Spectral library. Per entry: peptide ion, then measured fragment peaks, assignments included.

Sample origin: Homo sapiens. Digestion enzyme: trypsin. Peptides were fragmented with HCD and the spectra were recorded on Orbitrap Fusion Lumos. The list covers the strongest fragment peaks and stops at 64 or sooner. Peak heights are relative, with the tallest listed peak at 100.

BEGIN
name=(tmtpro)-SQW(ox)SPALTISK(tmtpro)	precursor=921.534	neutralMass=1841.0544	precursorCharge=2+
178.400 = 2 / 178.403 = 3 / 178.409 = 100 / 199.788 = 1 / 230.170 = 4 / 232.176 = 1 / 305.213 = 3 [cleaved tag] / 386.927 = 1 / 392.246 = 5 [b1] / 406.261 = 2 /
440.192 = 1 / 451.320 = 4 [y1] / 492.309 = 2 [a2] / 502.293 = 2 [b2-18] / 520.305 = 5 [b2] / 538.352 = 8 [y2] / 556.727 = 1 / 645.576 = 1 / 651.437 = 3 [y3] / 721.371 = 2 /
722.380 = 5 [b3] / 726.184 = 1 / 752.484 = 5 [y4] / 774.916 = 2 / 781.411 = 2 / 809.411 = 8 [b4] / 822.467 = 1 / 834.452 = 1 / 840.971 = 1 / 865.569 = 3 [y5] /
880.962 = 2 / 889.471 = 10 / 889.899 = 1 / 889.966 = 39 / 912.528 = 3 [parent-18(2+)] / 912.959 = 2 / 929.490 = 2 / 977.500 = 3 [b6] / 994.289 = 1 / 1033.657 = 10 [y7] /
1088.602 = 1 / 1090.584 = 3 [b7] / 1120.686 = 3 [y8] / 1173.626 = 1 [b8-18] / 1191.632 = 4 [b8] / 1229.301 = 1 / 1304.749 = 5 [y9-18] / 1339.939 = 1 / 1433.811 = 1 / 1486.845 = 1 /
1537.865 = 2 / 1603.773 = 2 / 1605.789 = 1 / 1617.794 = 5 / 1620.805 = 3 / 1622.805 = 3 / 1623.807 = 5 / 1668.932 = 2 / 1679.916 = 2 / 1680.930 = 3 /
1681.921 = 8 / 1684.930 = 4 / 1686.934 = 5 / 1821.726 = 3
END
Est. probability: 0.90

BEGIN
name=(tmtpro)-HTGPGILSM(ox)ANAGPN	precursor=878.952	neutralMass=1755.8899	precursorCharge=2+
149.470 = 7 / 149.479 = 8 / 149.484 = 7 / 149.489 = 9 / 149.494 = 11 / 149.499 = 9 / 149.504 = 13 / 149.509 = 8 / 149.513 = 19 / 149.519 = 19 /
149.523 = 30 / 149.529 = 39 / 149.533 = 29 / 149.539 = 79 / 149.544 = 100 / 149.550 = 53 / 149.554 = 32 / 149.560 = 40 / 149.565 = 23 / 149.570 = 22 /
149.575 = 14 / 149.579 = 11 / 149.584 = 12 / 149.589 = 9 / 149.594 = 12 / 149.599 = 7 / 149.604 = 9 / 149.609 = 7 / 149.619 = 8 / 149.629 = 7 /
155.082 = 7 / 178.410 = 50 / 213.087 = 8 [y2-17] / 230.113 = 72 [y2] / 287.135 = 28 [y3] / 377.713 = 9 / 420.257 = 14 / 434.255 = 18 / 442.274 = 24 [b1] / 490.797 = 15 [b7(2+)] /
525.308 = 12 [b2-18] / 525.809 = 15 / 534.814 = 11 / 543.322 = 14 [b2] / 598.826 = 8 [b9-18(2+)] / 599.327 = 17 / 600.343 = 14 [b3] / 608.333 = 8 / 643.851 = 15 / 668.873 = 9 /
700.872 = 19 / 704.391 = 10 / 736.392 = 14 / 754.418 = 12 [b5] / 839.507 = 13 [a6] / 867.502 = 25 [b6] / 980.586 = 17 [b7] / 981.590 = 22 / 1050.611 = 7 / 1067.619 = 7 [b8] /
1068.621 = 7 [b8 13C] / 1336.739 = 10 / 1400.739 = 8 / 1464.799 = 7
END
Est. probability: 0.99